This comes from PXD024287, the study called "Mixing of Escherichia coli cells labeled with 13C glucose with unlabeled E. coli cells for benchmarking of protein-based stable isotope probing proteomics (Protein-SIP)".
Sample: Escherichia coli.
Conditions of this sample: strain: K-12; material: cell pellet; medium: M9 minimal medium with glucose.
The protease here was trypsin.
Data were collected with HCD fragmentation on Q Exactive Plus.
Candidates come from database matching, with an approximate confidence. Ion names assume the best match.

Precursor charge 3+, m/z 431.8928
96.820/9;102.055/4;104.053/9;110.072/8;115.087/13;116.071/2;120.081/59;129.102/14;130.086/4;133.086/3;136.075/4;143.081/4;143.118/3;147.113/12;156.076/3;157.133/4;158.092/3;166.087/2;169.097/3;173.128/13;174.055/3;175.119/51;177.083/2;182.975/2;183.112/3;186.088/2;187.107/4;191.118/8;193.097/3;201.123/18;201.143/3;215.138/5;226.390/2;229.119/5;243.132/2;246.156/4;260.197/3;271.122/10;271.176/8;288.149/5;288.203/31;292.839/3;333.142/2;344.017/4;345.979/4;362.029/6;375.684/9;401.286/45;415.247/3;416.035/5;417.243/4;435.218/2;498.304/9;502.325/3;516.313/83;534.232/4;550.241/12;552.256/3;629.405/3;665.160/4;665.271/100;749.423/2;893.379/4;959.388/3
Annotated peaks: imm(M) (104.05) | imm(F) (120.08) | y1-NH3+ (158.09) | y1+ (175.12) | int. DI-CO (201.12) | y3++ (201.14) | int. DI (229.12) | b2-NH3+ (271.12) | y2-NH3+ (271.18) | b2+ (288.15) | y2+ (288.20) | b5++ (333.14) | y3+ (401.29) | b3+ (435.22) | y4-H2O+ (498.30) | y4+ (516.31) | int. RFDD (534.23) | b4+ (550.24) | y5+ (629.41) | b5+ (665.27) | b7+ (893.38)
Likeliest peptide: MRFDDIDLLR, almost certain, 99%
Chemical formula: C56H92N16O17S; Calculated mass: 1292.6547 Da; Error: +1.4 ppm; Share of listed intensity explained: 70%; Cleavages seen: 8 of 9; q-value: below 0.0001; Source protein: Peptide transport system ATP-binding protein SapD (sapD, P0AAH6); Position in protein: 68-77; Residues whose order the peaks leave open: M1-R2